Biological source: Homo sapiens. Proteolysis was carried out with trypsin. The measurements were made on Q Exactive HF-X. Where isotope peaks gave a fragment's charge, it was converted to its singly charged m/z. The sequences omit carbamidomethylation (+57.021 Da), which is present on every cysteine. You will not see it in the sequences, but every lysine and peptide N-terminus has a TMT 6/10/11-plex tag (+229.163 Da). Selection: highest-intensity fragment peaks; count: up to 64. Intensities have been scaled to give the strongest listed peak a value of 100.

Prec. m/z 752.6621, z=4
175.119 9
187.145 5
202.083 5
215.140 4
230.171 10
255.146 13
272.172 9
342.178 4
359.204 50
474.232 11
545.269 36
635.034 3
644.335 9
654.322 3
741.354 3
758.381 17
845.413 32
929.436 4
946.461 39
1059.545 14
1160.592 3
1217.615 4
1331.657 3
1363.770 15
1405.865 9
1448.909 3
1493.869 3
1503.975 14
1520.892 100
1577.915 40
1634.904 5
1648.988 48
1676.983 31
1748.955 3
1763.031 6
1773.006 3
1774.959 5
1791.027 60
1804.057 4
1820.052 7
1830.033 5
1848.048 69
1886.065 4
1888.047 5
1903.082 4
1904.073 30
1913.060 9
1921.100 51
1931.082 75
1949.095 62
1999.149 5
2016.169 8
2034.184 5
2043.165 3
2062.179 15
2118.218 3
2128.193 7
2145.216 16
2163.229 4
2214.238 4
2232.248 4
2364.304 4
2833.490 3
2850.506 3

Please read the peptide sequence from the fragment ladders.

Neutral mass 3006.619 Da (precursor m/z 752.6621, 4+).

Stepping through the y ions from the C-terminus, beginning from water plus a proton (19.018):
y1 175.119: +156.101 = R
y2 272.172: +97.053 = P
y3 359.204: +87.032 = S
y4 474.232: +115.028 = D
y5 545.269: +71.037 = A
y6 644.335: +99.066 = V
y7 758.381: +114.046 = N
y8 845.413: +87.032 = S
y9 946.461: +101.048 = T
y10 1059.545: +113.084 = L/I
y11 1160.592: +101.047 = T
y12 1217.615: +57.023 = G
y13 1331.657: +114.042 = N
Taking the last y ion from MH+ leaves 1675.97 = an unassigned stretch

We read the b series from the N-terminus, starting from a proton (1.007):
b? 1405.865: +1404.858 = an unassigned stretch
b? 1520.892: +115.027 = tentatively D
b? 1577.915: +57.023 = G
b? 1676.983: +99.068 = V
b? 1791.027: +114.044 = N
b? 1848.048: +57.021 = G
b? 1949.095: +101.047 = T
b? 2062.179: +113.084 = L/I
b? 2163.229: +101.050 = T
b? 2364.304: +201.075 = possibly N + S (order not shown)

From these steps alone: (1404.858 Da)(115.027 Da)GVNGTLTSNVADSPR. L stands for leucine or isoleucine, which have the same mass.

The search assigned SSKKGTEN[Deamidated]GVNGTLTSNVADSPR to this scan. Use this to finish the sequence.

1404.858 = [TMT6plex]-SSK[TMT6plex]K[TMT6plex]GTE (calculated 1404.855)
115.027 = N[Deamidated] (calculated 115.027)
Calculated mass 3006.619 Da; observed 3006.619 Da.

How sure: 95%
Ion assignments: 175.119: y1, 272.172: y2, 359.204: y3, 474.232: y4, 545.269: y5, 644.335: y6, 758.381: y7, 845.413: y8, 946.461: y9, 1059.545: y10, 1160.592: y11, 1217.615: y12, 1331.657: y13, 1405.865: b7, 1520.892: b8, 1577.915: b9, 1676.983: b10, 1791.027: b11, 1848.048: b12, 1949.095: b13, 2062.179: b14, 2163.229: b15, 2364.304: b17, 255.146: y2-NH3, 342.178: y3-NH3, 741.354: y7-NH3, 929.436: y9-NH3, 1773.006: b11-H2O, 1830.033: b12-H2O, 1931.082: b13-H2O, 2145.216: b15-H2O, 2232.248: b16-H2O, 1648.988: a10, 1763.031: a11, 1820.052: a12, 1921.100: a13, 2034.184: a14, 187.145: int TL-CO, 202.083: int SN, 215.140: int TL, 230.171: intact tag